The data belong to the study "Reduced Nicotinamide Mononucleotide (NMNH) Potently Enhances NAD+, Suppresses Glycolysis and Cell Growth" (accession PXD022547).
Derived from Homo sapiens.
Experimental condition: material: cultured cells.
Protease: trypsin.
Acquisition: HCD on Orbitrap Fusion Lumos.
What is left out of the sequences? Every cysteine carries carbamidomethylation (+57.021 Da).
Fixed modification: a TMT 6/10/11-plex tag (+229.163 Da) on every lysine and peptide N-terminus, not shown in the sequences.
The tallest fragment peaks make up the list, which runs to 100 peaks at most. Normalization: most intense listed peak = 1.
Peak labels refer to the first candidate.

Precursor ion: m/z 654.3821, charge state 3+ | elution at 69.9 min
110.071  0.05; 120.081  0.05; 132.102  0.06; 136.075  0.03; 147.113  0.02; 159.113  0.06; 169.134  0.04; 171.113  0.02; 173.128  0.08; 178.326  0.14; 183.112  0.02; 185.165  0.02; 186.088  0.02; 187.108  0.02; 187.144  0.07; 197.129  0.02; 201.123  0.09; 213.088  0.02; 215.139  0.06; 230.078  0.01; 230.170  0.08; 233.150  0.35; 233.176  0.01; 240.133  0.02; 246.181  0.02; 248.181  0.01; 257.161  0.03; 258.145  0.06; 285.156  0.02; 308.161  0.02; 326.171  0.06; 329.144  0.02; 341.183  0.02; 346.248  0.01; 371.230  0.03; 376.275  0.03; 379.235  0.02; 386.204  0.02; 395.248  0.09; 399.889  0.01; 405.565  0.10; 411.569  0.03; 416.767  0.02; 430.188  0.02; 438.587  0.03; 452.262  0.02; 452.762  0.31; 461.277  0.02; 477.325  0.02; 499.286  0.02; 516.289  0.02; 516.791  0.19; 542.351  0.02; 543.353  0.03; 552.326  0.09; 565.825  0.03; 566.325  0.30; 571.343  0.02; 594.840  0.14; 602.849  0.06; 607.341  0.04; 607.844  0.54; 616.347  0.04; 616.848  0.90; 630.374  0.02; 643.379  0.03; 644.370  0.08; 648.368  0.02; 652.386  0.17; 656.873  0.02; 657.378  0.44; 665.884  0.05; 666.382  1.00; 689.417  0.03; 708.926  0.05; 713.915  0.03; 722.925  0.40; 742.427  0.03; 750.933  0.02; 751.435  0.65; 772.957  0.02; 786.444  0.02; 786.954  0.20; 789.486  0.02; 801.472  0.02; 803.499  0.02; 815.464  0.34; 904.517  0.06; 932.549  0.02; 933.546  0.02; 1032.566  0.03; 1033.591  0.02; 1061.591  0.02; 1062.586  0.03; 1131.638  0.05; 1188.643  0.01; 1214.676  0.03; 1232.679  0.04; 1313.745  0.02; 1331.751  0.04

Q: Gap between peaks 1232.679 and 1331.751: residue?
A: Gap 99.072: valine (V), residue mass 99.068.

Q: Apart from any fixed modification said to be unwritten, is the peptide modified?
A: Nope.

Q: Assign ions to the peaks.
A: y1+ at 132.102, int IG at 171.113, int VT-CO at 173.128, int VT-H2O at 183.112, int GAG at 186.088, int VT at 201.123, y2-H2O+ at 215.139, intact tag at 230.170, y2+ at 233.150, int GVT-H2O at 240.133, int GVT at 258.145, int GAGV at 285.156, y4-H2O+ at 371.230, b3++ at 395.248, b4++ at 452.762, y6-H2O+ at 499.286, b5++ at 516.791, b6++ at 566.325, b7-H2O++ at 607.844, b7++ at 616.848, b8-H2O++ at 657.378, b8++ at 666.382, b9-H2O++ at 713.915, b9++ at 722.925, b10-H2O++ at 742.427, b10++ at 751.435, b11++ at 786.954, b3+ at 789.486, b12++ at 815.464, b4+ at 904.517, b5+ at 1032.566, b6+ at 1131.638, b7-H2O+ at 1214.676, b7+ at 1232.679, b8-H2O+ at 1313.745, b8+ at 1331.751

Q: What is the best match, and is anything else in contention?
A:
* SKDDQVTVIGAGVTL	0.99

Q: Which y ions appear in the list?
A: y1 and y2.

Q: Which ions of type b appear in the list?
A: b3, b4, b5, b6, b7, b8, b9, b10, b11 and b12.